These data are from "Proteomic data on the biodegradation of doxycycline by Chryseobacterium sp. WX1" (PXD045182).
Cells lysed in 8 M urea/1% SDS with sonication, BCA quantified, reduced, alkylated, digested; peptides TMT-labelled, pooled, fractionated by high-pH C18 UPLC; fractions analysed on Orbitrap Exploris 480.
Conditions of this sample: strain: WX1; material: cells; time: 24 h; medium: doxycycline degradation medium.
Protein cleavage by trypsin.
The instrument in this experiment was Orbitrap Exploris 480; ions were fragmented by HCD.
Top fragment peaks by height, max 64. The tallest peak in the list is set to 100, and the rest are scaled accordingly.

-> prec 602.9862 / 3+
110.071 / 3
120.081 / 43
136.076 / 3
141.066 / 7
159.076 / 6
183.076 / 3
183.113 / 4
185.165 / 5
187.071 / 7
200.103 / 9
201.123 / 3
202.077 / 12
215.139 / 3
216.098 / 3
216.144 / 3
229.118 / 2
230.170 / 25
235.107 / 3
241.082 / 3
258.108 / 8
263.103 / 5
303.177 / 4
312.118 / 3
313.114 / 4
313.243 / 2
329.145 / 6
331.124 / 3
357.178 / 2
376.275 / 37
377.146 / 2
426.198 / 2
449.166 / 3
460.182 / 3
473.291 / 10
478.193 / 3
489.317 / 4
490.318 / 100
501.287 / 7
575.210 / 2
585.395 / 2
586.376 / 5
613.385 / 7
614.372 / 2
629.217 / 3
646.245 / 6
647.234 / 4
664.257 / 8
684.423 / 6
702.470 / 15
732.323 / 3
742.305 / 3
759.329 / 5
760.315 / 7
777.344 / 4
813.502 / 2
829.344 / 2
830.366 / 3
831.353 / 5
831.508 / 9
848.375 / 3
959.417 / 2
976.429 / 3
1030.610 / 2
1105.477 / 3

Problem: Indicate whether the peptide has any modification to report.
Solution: Yes, the following: a TMT 6/10/11-plex tag on K14.

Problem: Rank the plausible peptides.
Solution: ADFDNTLAQEVINK(tmt) - confident, 99%

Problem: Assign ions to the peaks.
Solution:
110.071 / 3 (unassigned)
120.081 / 43 (immonium F)
136.076 / 3 (unassigned)
141.066 / 7 (unassigned)
159.076 / 6 (a2)
183.076 / 3 (unassigned)
183.113 / 4 (unassigned)
185.165 / 5 (unassigned)
187.071 / 7 (b2)
200.103 / 9 (internal AQ)
201.123 / 3 (internal EV-CO)
202.077 / 12 (unassigned)
215.139 / 3 (internal TL)
216.098 / 3 (internal NT)
216.144 / 3 (unassigned)
229.118 / 2 (internal EV)
230.170 / 25 (tag ion)
235.107 / 3 (internal DF-CO)
241.082 / 3 (unassigned)
258.108 / 8 (internal QE)
263.103 / 5 (internal DF)
303.177 / 4 (unassigned)
312.118 / 3 (unassigned)
313.114 / 4 (internal DNT-H2O)
313.243 / 2 (unassigned)
329.145 / 6 (internal AQE)
331.124 / 3 (internal DNT)
357.178 / 2 (internal QEV)
376.275 / 37 (y1)
377.146 / 2 (internal FDN)
426.198 / 2 (unassigned)
449.166 / 3 (b4)
460.182 / 3 (unassigned)
473.291 / 10 (y2-NH3)
478.193 / 3 (internal FDNT)
489.317 / 4 (unassigned)
490.318 / 100 (y2)
501.287 / 7 (unassigned)
575.210 / 2 (unassigned)
585.395 / 2 (y3-H2O)
586.376 / 5 (y3-NH3)
613.385 / 7 (unassigned)
614.372 / 2 (unassigned)
629.217 / 3 (unassigned)
646.245 / 6 (b6-H2O)
647.234 / 4 (b6-NH3)
664.257 / 8 (b6)
684.423 / 6 (unassigned)
702.470 / 15 (y4)
732.323 / 3 (unassigned)
742.305 / 3 (unassigned)
759.329 / 5 (b7-H2O)
760.315 / 7 (b7-NH3)
777.344 / 4 (b7)
813.502 / 2 (y5-H2O)
829.344 / 2 (unassigned)
830.366 / 3 (b8-H2O)
831.353 / 5 (b8-NH3)
831.508 / 9 (y5)
848.375 / 3 (b8)
959.417 / 2 (b9-NH3)
976.429 / 3 (b9)
1030.610 / 2 (y7)
1105.477 / 3 (b10)

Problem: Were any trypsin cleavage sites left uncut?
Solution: Zero.

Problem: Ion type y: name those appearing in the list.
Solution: y1, y2, y4, y5 and y7.

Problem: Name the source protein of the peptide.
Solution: NAD(P)/FAD-dependent oxidoreductase (EU348_12960, A0A411DNY6, Chryseobacterium indologenes), residues 106 to 119 (shared; other genes: 2).

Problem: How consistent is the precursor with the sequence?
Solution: Using the theoretical m/z of 602.9860, one obtains an error of +0.3 ppm.